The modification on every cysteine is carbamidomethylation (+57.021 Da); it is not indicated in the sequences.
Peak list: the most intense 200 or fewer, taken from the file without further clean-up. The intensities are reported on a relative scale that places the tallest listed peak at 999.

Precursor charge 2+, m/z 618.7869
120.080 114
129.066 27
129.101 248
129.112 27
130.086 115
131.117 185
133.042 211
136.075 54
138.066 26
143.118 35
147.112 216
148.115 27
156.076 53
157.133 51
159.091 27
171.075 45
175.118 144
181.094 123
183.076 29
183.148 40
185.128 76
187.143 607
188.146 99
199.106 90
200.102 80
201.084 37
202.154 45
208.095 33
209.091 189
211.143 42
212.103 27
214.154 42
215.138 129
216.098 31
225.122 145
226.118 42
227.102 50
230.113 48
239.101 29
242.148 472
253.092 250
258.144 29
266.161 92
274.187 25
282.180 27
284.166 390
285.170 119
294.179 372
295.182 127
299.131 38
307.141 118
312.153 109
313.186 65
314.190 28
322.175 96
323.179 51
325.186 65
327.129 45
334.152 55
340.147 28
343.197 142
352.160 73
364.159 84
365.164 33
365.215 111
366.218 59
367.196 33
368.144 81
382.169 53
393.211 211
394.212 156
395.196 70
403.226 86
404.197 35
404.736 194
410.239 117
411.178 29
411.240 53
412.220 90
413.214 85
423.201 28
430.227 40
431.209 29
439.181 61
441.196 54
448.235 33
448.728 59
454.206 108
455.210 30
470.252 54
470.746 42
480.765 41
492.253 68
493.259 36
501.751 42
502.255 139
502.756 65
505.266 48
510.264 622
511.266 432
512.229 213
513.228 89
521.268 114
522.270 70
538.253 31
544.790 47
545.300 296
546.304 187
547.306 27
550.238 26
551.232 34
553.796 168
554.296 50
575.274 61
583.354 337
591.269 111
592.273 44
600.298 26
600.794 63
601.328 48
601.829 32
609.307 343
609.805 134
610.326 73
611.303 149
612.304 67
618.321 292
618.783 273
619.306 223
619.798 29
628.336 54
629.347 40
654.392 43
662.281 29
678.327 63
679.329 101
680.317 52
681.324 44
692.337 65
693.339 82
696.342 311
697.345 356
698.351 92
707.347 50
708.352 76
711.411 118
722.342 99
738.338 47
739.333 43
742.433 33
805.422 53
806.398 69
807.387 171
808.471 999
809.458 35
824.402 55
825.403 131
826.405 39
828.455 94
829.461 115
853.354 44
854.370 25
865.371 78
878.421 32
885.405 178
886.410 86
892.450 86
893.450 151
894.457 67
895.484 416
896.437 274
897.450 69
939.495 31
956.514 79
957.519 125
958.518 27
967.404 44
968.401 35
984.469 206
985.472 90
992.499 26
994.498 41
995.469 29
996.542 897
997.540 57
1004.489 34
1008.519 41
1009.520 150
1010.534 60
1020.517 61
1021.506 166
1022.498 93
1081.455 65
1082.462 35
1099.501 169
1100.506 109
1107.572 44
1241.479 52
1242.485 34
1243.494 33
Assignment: HDVYFGDVER
Conf.: fairly high, 90%
Not ruled out: none
Mods: none; Theoretical neutral mass: 1235.5571 Da; Precursor mass error: +1.7 ppm; Bonds covered: 7 of 9; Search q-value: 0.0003; Order not fixed by the main ion series: G6-D7, V8-E9
Interpreted peaks: 618.783: parent(2+); 253.092: b2; 984.469: y8; 885.405: y7; 1099.501: y9; 175.118: y1; 120.080: Imm-F; 1100.506: y9+i; 722.342: y6; 985.472: y8+i; 403.226: y3; 886.410: y7+i; 352.160: b3; 575.274: y5; 334.152: b3-18; 136.075: Imm-Y; 129.112: Imm-R

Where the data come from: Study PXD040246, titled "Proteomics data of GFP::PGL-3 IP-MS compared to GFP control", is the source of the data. Taxonomy: Caenorhabditis elegans. Conditions of this sample: material: embryos; treatment: heat stress (26 °C); extract: GFP-Trap immunoprecipitation. The protein sample was treated with trypsin for digestion. Fragment spectra were generated by HCD and measured on Orbitrap Exploris 480.